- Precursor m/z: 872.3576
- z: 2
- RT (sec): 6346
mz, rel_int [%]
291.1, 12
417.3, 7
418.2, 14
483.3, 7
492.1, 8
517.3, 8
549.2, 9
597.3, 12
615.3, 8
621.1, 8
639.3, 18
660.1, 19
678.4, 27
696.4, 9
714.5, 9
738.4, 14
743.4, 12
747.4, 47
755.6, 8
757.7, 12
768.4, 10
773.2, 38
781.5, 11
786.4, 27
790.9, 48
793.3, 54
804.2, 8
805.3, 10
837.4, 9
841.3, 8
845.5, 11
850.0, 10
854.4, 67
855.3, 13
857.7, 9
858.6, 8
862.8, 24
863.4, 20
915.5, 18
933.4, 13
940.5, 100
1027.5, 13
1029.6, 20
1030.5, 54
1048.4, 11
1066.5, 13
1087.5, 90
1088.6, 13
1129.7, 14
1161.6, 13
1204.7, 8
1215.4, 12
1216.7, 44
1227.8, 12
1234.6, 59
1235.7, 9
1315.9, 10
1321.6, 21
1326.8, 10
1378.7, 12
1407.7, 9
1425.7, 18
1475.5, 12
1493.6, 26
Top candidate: YSN[Deamidated]GSFFFDEEESGK
Estimated probability: 0.98
Molecular formula: C78H102N16O30
Monoisotopic mass: 1742.6948 Da
Precursor mass error: +3.4 ppm
Share of listed intensity explained: 50%
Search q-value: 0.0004
Precursor neutral mass: 1742.701 Da
Interpreted peaks:
291.1 → y3
492.1 → b5-H2O
549.2 → y5
639.3 → b6-H2O
678.4 → y6
747.4 → y13++
786.4 → b7-H2O
790.9 → y14++
793.3 → y7
804.2 → b7
863.4 → precursor-H2O++
933.4 → b8-H2O
940.5 → y8
1048.4 → b9-H2O
1066.5 → b9
1087.5 → y9
1088.6 → y9 isotope
1234.6 → y10
1235.7 → y10 isotope
1321.6 → y11
1378.7 → y12
1493.6 → y13

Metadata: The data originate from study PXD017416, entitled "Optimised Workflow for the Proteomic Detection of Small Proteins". The sample under study is from Bacillus subtilis subsp. subtilis str. 168. Sample details: strain: 168 trp+; material: cells; extract: trypsin digest; method: LTQ Orbitrap Elite, CID. Enzyme: trypsin. Note that fragmentation was by CID. Fragments were measured at unit resolution, so match them within 0.5 m/z.